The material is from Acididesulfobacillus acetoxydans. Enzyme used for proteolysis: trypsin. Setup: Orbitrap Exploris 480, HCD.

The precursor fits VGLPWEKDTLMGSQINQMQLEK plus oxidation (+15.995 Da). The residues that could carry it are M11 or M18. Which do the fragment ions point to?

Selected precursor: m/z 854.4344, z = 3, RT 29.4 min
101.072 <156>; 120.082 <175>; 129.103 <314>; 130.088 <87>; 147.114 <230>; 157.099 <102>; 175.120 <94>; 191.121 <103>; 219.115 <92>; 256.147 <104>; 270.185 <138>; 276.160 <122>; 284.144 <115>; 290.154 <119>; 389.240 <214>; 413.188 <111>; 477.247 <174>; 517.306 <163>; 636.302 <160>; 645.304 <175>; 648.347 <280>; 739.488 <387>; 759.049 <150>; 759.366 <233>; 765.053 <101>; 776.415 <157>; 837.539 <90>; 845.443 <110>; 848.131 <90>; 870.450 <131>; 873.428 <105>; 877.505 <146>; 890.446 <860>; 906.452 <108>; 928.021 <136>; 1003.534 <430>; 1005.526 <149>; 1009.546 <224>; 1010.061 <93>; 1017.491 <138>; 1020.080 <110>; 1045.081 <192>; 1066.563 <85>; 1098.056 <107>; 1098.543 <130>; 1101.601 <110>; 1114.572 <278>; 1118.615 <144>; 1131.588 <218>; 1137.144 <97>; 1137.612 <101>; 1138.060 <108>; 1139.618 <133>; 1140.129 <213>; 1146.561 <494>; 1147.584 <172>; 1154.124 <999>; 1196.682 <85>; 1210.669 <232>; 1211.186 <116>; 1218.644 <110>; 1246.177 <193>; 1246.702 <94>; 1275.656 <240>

Take y5 at 648.347, y7 at 890.446 and y8 at 1003.534: this evidence fits M11 and not M18. Position of the modification: M11. Written out: VGLPWEKDTLM(ox)GSQINQMQLEK.

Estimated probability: 99%
Ions assigned: {"101.072": "immonium Q", "129.103": "a2", "130.088": "y1-NH3", "147.114": "y1", "157.099": "b2", "256.147": "int. PW-CO", "270.185": "b3", "276.160": "y2", "284.144": "int. PW", "389.240": "y3", "413.188": "int. PWE", "517.306": "y4", "648.347": "y5", "759.366": "y6-NH3", "776.415": "y6", "873.428": "y7-NH3", "890.446": "y7", "1003.534": "y8", "1098.056": "y18^2+", "1114.572": "y9-NH3", "1131.588": "y9", "1138.060": "y19-NH3^2+", "1139.618": "b10", "1146.561": "y19^2+", "1218.644": "y10", "1275.656": "y11"}